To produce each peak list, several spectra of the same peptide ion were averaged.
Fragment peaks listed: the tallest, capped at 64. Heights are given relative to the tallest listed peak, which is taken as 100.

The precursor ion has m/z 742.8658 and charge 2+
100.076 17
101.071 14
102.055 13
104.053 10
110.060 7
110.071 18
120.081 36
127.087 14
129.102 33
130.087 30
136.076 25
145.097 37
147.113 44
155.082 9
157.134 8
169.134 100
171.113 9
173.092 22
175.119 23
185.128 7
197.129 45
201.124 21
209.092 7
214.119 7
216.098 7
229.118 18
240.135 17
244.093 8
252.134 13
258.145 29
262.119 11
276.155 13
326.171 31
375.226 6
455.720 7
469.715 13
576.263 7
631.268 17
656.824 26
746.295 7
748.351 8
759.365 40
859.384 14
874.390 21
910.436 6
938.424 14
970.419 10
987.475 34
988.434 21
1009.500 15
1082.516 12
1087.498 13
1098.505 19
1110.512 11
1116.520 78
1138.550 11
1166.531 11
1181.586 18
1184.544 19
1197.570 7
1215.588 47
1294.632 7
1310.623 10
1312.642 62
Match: ATPVELDFSQVEK and a sodium ion in place of a proton (+21.982 Da), position not fixed by the fragments
Confidence: secure, 99%
Not ruled out: n/a
Fragment assignments: 101.071 is immonium Q | 102.055 is immonium E | 120.081 is immonium F | 129.102 is y1-H2O | 130.087 is y1-NH3 | 145.097 is a2 | 147.113 is y1 | 155.082 is b2-H2O | 169.134 is internal PV-CO | 173.092 is b2 | 197.129 is internal PV | 201.124 is internal VE-CO | 216.098 is internal SQ | 229.118 is internal VE | 252.134 is b3-H2O | 258.145 is y2-H2O | 276.155 is y2 | 326.171 is internal PVE | 375.226 is y3 | 576.263 is internal PVELD[Cation:Na] | 656.824 is y11²⁺ | 748.351 is b7 | 874.390 is y7 | 987.475 is y8 | 1082.516 is a10 | 1098.505 is y9-H2O | 1110.512 is b10 | 1116.520 is y9 | 1197.570 is y10-H2O | 1215.588 is y10 | 1294.632 is y11-H2O | 1312.642 is y11

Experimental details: Origin (species): Escherichia coli. Note that fragmentation was by HCD.